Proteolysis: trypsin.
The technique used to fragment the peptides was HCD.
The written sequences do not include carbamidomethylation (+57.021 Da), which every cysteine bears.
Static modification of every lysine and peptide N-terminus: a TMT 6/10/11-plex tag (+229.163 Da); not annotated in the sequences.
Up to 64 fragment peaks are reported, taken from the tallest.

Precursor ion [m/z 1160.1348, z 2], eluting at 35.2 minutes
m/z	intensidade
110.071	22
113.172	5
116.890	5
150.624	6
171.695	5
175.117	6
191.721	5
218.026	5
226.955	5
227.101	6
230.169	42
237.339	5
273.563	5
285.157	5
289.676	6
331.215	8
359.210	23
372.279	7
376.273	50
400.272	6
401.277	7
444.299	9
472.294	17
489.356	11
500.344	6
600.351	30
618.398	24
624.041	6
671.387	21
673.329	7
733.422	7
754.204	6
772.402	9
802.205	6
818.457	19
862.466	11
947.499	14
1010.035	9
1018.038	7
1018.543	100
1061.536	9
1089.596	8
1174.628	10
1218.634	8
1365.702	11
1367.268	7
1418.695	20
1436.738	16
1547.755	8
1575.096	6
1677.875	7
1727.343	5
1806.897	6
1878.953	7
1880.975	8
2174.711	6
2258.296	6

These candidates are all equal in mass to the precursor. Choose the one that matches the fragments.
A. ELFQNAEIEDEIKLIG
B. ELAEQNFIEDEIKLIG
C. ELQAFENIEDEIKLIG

Select C (ELQAFENIEDEIKLIG). b and y ions matched in the spectrum: 6 for A, 6 for B and 9 for C.

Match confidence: 99%
Assigned peaks: intact tag at 230.169, a1 at 331.215, b1 at 359.210, a2 at 444.299, b2 at 472.294, b3 at 600.351, b4 at 671.387, b5 at 818.457, b6 at 947.499, b7 at 1061.536, b8 at 1174.628, b10 at 1418.695